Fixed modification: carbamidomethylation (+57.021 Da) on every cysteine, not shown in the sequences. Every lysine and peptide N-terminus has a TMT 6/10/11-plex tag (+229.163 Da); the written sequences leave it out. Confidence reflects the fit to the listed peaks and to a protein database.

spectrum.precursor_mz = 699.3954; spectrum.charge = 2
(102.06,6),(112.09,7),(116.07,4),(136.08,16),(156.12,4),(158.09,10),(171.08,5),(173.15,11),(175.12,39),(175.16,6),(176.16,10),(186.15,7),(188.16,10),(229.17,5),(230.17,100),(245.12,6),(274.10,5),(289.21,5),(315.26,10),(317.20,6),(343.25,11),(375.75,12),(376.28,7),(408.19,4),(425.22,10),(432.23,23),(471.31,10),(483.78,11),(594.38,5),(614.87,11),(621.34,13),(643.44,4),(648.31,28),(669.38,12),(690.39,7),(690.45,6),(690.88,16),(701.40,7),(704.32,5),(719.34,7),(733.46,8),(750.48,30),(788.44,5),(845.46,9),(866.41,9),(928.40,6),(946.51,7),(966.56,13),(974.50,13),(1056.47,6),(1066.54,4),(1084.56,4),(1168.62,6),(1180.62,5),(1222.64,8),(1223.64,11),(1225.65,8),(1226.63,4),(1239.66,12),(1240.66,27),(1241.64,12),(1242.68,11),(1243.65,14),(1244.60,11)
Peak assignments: 175.12 -> y1, 750.48 -> y4, 375.75 -> y4++, 966.56 -> y6, 483.78 -> y6++, 317.20 -> b1, 432.23 -> b2, 648.31 -> b4, 719.34 -> b5, 866.41 -> b6, 158.09 -> y1-NH3, 733.46 -> y4-NH3, 289.21 -> a1, 690.39 -> prec-H2O++, 690.88 -> prec-NH3++, 112.09 -> immonium R-NH3, 230.17 -> whole tag
Interpretation: SDTDAFKR [very strong, 99%]
Formula: C55[13C]8H102N14[15N]2O19
Calculated mass: 1396.7716 Da
Precursor error: +3.3 ppm
Matched intensity: 46%
Bond coverage: 6 of 7
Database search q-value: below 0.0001
Protein: Carnitine O-palmitoyltransferase 2, mitochondrial (Cpt2, P52825)
Species: Mus musculus
Likely interfering peptide: LQTESGEYSR (2+, m/z 699.86): 425.22 -> y3, 471.31 -> b2, 701.40 -> b4, 788.44 -> b5, 845.46 -> b6, 928.40 -> y8, 974.50 -> b7, 1056.47 -> y9

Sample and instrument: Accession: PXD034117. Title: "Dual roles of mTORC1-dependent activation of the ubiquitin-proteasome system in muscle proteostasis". Species sampled: Mus musculus. The digest was prepared with trypsin. MS instrument: Q Exactive HF.